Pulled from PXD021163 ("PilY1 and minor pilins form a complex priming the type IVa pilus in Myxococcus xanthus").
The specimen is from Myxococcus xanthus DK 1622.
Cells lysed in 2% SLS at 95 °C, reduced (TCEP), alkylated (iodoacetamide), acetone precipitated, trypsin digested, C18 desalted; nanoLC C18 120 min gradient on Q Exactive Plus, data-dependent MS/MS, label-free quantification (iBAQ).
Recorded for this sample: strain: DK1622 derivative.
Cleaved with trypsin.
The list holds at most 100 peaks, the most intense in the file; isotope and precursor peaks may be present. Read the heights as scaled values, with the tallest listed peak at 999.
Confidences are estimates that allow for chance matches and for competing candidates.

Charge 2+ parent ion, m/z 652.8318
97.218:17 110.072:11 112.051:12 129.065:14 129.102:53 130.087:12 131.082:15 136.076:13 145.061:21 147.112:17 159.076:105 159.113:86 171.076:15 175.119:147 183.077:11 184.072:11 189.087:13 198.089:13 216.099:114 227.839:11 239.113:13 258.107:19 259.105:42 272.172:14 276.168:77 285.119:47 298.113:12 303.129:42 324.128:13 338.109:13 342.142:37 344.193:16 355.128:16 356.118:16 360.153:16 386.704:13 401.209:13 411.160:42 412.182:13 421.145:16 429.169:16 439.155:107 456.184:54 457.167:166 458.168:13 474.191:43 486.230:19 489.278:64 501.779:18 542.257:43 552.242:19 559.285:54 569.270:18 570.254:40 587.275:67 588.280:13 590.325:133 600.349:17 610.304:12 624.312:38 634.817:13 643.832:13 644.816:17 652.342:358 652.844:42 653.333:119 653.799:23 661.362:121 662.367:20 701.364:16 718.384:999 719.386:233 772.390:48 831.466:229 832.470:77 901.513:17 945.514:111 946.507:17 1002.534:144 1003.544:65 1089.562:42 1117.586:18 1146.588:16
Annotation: 175.119 -> y1 +R, 276.168 -> y2 +T, 489.278 -> y4 +NV, 590.325 -> y5 +T, 661.362 -> y6 +A, 718.384 -> y7 +G, 831.466 -> y8 +I, 945.514 -> y9 +N, 1002.534 -> y10 +G, 1089.562 -> y11 +S, 1146.588 -> y12 +G, 159.076 -> b2 +TG, 216.099 -> b3 +G, 303.129 -> b4 +S, 360.153 -> b5 +G, 474.191 -> b6 +N, 587.275 -> b7 +I, 701.364 -> y7-NH3, 198.089 -> b3-H2O, 285.119 -> b4-H2O, 342.142 -> b5-H2O, 456.184 -> b6-H2O, 457.167 -> b6-NH3, 569.270 -> b7-H2O, 570.254 -> b7-NH3, 131.082 -> a2, 559.285 -> a7, 643.832 -> precursor-H2O²⁺, 129.065 -> int GA, 145.061 -> int GS, 259.105 -> int SGN, 458.168 -> b6-NH3+i, 588.280 -> b7+i, 662.367 -> y6+i, 719.386 -> y7+i, 832.470 -> y8+i, 1003.544 -> y10+i
Candidate: TGGSGNIGATNVTR, secure, 99%
Molecular formula: C51H89N19O21 | Mass error: +0.8 ppm | Intensity explained: 70% | From protein: Glycerol-3-phosphate acyltransferase (plsY, Q1DCA9) | Position in protein: 32-45 | Residues the ladder does not order: T1-G2, N11-V12